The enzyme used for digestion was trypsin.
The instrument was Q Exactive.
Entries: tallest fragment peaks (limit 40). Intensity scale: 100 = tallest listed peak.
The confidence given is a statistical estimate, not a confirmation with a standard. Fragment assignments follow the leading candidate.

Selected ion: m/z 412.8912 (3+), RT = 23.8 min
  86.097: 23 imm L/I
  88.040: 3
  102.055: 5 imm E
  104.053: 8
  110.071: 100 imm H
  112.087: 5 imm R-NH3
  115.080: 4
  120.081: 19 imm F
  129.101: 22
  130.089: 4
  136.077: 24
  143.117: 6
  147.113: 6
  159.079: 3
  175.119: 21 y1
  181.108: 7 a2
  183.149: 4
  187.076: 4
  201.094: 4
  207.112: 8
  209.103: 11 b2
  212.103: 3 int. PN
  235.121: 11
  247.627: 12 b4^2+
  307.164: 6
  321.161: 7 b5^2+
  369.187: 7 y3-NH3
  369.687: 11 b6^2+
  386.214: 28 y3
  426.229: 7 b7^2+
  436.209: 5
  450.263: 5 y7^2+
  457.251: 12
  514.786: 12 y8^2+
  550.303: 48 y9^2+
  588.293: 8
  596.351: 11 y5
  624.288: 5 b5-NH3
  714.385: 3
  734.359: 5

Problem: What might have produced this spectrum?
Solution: HAERFPIPNR
Confidence in the match: almost certain, 99%

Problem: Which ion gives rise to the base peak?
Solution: You are looking at imm H at m/z 110.071, which corresponds to the immonium ion of histidine.

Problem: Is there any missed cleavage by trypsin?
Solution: 1 missed, following R4.

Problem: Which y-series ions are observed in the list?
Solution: y1, y3, y5, y7, y8 and y9.